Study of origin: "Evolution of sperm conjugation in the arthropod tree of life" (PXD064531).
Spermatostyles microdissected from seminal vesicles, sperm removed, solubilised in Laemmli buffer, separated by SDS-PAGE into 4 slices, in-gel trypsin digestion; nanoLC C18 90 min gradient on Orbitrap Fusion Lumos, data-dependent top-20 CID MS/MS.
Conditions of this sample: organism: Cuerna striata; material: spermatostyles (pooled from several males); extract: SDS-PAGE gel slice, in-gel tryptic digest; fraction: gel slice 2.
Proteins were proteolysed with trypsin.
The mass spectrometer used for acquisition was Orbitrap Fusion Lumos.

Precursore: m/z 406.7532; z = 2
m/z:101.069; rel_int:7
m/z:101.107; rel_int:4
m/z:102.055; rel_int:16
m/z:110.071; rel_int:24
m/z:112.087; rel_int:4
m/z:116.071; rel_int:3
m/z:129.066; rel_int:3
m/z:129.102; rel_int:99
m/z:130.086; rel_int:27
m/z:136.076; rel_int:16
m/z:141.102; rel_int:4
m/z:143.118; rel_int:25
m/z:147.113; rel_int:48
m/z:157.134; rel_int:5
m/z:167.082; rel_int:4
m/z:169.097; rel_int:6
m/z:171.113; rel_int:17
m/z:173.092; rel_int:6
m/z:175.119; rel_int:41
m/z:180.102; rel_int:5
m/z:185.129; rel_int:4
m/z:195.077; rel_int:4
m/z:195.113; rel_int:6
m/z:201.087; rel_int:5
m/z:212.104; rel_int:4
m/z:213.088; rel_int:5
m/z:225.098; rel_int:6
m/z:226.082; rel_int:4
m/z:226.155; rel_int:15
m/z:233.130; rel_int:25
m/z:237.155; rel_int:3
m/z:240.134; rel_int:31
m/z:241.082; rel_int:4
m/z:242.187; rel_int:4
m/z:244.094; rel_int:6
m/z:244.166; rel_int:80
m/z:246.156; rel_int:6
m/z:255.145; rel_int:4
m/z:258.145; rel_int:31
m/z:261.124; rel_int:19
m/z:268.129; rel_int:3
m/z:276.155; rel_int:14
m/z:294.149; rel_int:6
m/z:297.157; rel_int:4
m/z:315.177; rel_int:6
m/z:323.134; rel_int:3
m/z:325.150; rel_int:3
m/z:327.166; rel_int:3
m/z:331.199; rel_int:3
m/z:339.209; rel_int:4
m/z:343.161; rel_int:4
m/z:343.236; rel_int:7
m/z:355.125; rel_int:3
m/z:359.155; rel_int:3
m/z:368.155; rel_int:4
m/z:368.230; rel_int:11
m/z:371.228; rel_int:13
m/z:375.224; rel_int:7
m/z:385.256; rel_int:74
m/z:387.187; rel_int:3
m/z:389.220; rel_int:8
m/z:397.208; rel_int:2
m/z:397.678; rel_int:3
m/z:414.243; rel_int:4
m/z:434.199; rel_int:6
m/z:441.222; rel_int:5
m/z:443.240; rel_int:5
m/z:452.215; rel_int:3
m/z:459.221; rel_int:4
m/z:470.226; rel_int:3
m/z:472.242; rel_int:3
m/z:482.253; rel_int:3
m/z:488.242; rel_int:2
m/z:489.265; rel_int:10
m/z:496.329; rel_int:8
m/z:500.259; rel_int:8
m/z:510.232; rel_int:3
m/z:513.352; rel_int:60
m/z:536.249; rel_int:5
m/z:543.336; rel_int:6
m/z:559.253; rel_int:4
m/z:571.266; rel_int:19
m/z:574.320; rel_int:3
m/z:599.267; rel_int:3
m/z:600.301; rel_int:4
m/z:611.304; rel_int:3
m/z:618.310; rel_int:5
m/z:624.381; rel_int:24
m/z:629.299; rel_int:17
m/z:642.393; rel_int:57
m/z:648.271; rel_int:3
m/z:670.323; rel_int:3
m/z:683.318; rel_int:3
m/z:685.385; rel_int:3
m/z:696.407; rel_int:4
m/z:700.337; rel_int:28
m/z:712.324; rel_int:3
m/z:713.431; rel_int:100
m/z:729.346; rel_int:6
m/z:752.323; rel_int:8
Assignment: VAEKPLR
Reliability: fairly high, 95%
Next best: n/a
Molecular formula: C36H65N11O10; Monoisotopic mass: 811.4916 Da; Precursor error: +0.3 ppm; Cleavages seen: 5 of 6; Neutral mass: 811.492 Da
Annotation: 101.11 is imm. K, 102.06 is imm. E, 112.09 is imm. R-NH3, 143.12 is a2, 171.11 is b2, 175.12 is y1, 368.23 is y3-NH3, 385.26 is y3, 496.33 is y4-NH3, 513.35 is y4, 624.38 is y5-H2O, 642.39 is y5, 696.41 is y6-NH3, 713.43 is y6